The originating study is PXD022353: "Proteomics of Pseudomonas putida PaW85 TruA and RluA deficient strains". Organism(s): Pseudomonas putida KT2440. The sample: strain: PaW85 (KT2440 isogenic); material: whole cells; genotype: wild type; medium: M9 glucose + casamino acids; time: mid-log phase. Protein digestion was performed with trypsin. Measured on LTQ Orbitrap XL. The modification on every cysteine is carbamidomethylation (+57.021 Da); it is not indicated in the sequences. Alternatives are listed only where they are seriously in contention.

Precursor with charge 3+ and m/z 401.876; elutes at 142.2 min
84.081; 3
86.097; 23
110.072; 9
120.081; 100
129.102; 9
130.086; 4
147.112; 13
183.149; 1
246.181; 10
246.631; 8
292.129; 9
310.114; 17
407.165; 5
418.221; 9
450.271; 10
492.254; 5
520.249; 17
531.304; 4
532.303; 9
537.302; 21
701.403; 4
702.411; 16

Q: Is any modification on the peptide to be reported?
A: No reportable modification.

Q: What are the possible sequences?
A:
* DGHPLFSGFVK, secure, 99%

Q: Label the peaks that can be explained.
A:
K-NH3 immonium: 84.08
L/I immonium: 86.10
H immonium: 110.07
F immonium: 120.08
y1-H2O: 129.10
y1-NH3: 130.09
y1: 147.11
y2: 246.18
FSG internal: 292.13
b3: 310.11
b4: 407.17
y4: 450.27
a5: 492.25
b5: 520.25
y5: 537.30

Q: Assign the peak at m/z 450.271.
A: The ion y4 accounts for m/z 450.271: the last 4 residues (GFVK), charge 1+.

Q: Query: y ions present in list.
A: y1, y2, y4 and y5.